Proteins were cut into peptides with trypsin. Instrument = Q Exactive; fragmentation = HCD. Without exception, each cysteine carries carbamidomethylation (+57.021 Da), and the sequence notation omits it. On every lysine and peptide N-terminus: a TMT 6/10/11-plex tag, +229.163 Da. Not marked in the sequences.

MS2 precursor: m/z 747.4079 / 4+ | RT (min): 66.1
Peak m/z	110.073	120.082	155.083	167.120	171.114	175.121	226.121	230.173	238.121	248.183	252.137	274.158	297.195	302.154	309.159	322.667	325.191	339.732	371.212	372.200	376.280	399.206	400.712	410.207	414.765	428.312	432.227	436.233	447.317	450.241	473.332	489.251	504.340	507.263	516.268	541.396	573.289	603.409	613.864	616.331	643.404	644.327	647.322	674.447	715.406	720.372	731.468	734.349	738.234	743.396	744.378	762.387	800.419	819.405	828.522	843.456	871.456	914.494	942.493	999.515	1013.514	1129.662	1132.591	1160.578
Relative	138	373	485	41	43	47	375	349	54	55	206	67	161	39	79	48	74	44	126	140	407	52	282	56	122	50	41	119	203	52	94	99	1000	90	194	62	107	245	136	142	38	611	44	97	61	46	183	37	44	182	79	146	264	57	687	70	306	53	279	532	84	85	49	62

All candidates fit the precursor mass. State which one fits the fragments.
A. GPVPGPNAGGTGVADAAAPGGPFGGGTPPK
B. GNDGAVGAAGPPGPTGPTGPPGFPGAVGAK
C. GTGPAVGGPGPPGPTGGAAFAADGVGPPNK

B fits best. A count of matched b and y ions gives 2 for A, 18 for B and 1 for C.

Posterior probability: 99%
Annotation: 504.34 y3, 828.52 y7, 644.33 b5, 999.52 b10, 155.08 internal GP, 376.28 y1, 226.12 internal AGP, 120.08 immonium F, 230.17 cleaved tag, 871.46 b8, 942.49 b9, 800.42 b7, 603.41 y4, 252.14 internal GPP, 447.32 y2, 516.27 b3, 731.47 y6, 743.40 b6, 616.33 a5, 613.86 y11^2, 414.77 y7^2, 573.29 b4, 674.45 y5, 507.26 internal PPGPTG, 1129.66 y10, 309.16 internal GPPG, 325.19 internal PGAV, 843.46 a8, 715.41 a6, 410.21 internal PGPTG, 914.49 a9, 450.24 internal PPGPT, 399.21 internal PPGF, 171.11 internal AV, 302.15 internal PGF